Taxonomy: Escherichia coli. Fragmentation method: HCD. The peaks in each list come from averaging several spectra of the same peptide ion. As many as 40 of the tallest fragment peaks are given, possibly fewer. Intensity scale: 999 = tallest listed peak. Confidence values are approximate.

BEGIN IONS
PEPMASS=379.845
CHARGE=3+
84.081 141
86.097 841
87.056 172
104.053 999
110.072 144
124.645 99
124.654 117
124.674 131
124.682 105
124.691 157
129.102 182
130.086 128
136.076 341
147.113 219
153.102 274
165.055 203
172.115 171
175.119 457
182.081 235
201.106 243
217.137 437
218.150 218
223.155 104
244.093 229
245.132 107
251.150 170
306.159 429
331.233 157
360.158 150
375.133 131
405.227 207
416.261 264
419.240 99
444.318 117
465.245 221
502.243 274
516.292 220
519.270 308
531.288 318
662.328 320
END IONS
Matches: {"MLDAGMNVMR": "very high"}
Mods: none; Elemental formula: C45H80N14O14S3; From protein: Pyruvate kinase I (pykF, P0AD61)
Peak labels:
86.097	immonium L/I
87.056	immonium N
104.053	immonium M
175.119	y1
217.137	a2
244.093	DAG internal
245.132	b2
306.159	y2
360.158	b3
375.133	DAGM internal
405.227	y3
502.243	y4-NH3
519.270	y4